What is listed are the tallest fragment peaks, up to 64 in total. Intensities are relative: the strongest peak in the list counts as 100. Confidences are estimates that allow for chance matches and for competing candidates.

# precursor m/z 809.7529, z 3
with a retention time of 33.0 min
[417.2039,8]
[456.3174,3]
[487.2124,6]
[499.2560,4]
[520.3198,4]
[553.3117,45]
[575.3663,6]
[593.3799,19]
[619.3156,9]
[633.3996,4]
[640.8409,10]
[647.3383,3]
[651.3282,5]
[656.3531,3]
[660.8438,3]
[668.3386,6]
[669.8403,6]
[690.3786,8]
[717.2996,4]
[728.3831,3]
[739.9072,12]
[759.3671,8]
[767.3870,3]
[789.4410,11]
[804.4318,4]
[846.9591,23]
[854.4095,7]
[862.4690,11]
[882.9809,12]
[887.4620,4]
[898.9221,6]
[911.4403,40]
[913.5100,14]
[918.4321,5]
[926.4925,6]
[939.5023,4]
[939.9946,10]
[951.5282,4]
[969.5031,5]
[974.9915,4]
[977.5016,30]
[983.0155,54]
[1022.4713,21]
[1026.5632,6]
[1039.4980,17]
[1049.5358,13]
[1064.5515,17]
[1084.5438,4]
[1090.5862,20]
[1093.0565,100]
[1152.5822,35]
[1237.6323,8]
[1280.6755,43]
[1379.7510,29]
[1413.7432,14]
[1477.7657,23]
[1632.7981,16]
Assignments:
- y5+, 553.3117
- y6+, 668.3386
- y7+, 854.4095
- y8+, 911.4403
- y9+, 1039.4980
- y10+, 1152.5822
- y11+, 1280.6755
- y11++, 640.8409
- y12+, 1379.7510
- y12++, 690.3786
- y13++, 739.9072
- y14++, 789.4410
- y15++, 846.9591
- y17++, 939.5023
- y18++, 983.0155
- y19++, 1064.5515
- y20++, 1093.0565
- y9-NH3+, 1022.4713
- y20-NH3++, 1084.5438
- b18-H2O++, 977.5016
Call: EIGYSNADVVVKLQGWDPTHAK
Match confidence: very high
Mods: none
Molecular formula: C109H167N29O34
Calculated monoisotopic mass: 2426.2230 Da
Precursor mass error: +5.7 ppm
Explained intensity: 64%
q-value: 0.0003
Neutral mass: 2426.237 Da
Order taken from the database: E1-I2, N6-A7, P18-K22

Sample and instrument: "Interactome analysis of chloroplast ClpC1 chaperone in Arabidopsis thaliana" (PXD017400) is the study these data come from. Taxonomy: Arabidopsis thaliana. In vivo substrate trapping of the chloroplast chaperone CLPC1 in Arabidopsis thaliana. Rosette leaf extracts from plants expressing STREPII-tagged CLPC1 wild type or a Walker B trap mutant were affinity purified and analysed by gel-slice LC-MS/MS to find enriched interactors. The sample: material: rosette leaf, StrepTactin affinity eluate. Proteolysis: trypsin. Instrument = Q Exactive.